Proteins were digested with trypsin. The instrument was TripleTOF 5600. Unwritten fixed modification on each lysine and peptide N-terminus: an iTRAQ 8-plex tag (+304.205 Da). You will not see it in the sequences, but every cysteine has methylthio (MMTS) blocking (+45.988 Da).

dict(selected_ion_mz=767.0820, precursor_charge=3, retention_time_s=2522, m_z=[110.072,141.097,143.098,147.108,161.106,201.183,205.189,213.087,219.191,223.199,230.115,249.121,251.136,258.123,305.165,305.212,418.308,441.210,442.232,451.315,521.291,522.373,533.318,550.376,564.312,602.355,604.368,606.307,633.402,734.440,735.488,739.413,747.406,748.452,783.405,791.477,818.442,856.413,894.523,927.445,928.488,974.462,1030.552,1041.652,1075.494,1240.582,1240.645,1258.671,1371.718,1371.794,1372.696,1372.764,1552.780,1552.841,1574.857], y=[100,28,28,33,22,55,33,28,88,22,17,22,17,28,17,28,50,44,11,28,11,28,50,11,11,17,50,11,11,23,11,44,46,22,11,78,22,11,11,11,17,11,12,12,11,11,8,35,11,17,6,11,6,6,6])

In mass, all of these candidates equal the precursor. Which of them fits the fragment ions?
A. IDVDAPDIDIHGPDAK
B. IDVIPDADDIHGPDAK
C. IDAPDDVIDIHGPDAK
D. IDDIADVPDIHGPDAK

A = IDVDAPDIDIHGPDAK.

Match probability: 99%
Peak labels: 451.315 y(1), 734.440 y(4), 521.291 y(7)²⁺, 1552.841 y(12), 533.318 b(2), 747.406 b(4), 818.442 b(5), 1030.552 b(7), 1258.671 b(9), 1371.718 b(10), 783.405 b(12)²⁺, 1240.645 b(9)-H2O, 110.072 immonium H, 305.212 whole tag